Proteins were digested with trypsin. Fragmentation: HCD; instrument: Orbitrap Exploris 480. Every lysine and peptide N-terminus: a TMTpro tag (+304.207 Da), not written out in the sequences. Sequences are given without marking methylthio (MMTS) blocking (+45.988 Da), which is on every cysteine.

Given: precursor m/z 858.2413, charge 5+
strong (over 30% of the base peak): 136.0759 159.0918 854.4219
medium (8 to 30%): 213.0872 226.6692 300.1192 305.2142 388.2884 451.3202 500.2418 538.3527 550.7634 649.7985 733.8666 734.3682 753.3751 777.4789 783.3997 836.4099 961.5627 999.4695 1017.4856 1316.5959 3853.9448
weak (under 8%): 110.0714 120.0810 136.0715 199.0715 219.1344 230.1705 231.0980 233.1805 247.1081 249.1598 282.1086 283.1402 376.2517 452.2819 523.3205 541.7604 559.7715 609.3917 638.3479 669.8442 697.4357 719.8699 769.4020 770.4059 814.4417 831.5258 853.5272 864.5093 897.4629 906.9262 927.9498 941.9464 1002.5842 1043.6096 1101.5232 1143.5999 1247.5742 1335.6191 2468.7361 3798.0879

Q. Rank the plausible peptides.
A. AFQYVETHGEVCPANWTPDSPTIKPSPAASK - 99%

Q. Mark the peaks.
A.
- 451.3202: y(1)
- 538.3527: y(2)
- 609.3917: y(3)
- 777.4789: y(5)
- 864.5093: y(6)
- 961.5627: y(7)
- 697.4357: y(8) 2+
- 1002.5842: y(14) 2+
- 376.2517: b(1)
- 523.3205: b(2)
- 814.4417: b(4)
- 1143.5999: b(7)
- 733.8666: b(10) 2+
- 783.3997: b(11) 2+
- 941.9464: b(14) 2+
- 282.1086: int. PDS-H2O
- 283.1402: int. PAN
- 300.1192: int. PDS
- 110.0714: immonium H
- 120.0810: immonium F
- 136.0759: immonium Y
- 159.0918: immonium W
- 305.2142: intact tag
- 734.3682: b(10) 2+ iso1

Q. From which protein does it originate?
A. Thioredoxin-dependent peroxide reductase, mitochondrial (PRDX3, P30048), residues 218 to 248.

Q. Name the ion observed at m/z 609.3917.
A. m/z 609.3917: y(3), the last 3 residues (ASK), charge 1+.

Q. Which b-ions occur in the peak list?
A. b1, b2, b4, b7, b10, b11 and b14.

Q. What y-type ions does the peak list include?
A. y1, y2, y3, y5, y6, y7, y8 and y14.